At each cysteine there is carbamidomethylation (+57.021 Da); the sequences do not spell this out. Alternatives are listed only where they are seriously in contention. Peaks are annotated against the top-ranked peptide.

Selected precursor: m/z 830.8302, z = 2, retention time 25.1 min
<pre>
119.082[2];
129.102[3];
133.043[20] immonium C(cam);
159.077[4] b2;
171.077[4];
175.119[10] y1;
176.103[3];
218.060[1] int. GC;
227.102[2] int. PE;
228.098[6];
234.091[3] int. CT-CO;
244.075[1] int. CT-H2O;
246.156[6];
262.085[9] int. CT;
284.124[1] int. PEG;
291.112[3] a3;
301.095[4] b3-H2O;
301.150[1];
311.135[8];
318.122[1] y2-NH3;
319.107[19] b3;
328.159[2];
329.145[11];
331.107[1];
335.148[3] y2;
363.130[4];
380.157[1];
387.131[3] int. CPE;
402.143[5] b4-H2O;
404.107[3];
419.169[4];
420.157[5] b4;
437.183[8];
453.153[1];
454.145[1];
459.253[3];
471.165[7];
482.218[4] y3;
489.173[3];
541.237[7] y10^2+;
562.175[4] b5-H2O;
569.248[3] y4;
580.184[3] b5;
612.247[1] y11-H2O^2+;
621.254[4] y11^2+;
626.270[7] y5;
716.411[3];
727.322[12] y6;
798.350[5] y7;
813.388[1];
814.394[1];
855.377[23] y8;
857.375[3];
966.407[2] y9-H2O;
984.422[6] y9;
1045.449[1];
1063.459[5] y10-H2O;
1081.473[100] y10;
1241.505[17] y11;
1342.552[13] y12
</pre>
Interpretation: TGCTCPEGATGSFCR 99%
Monoisotopic mass: 1659.6440 Da
Precursor error: +1.1 ppm
Bond coverage: 13 of 14
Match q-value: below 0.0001
Organism: Frankia alni
Measured neutral mass: 1659.646 Da
Order not shown by the fragments: T1-G2

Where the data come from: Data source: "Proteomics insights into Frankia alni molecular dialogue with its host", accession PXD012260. Material from Frankia alni ACN14a was analysed. Digestion was done with trypsin. The peptides were measured on Q Exactive.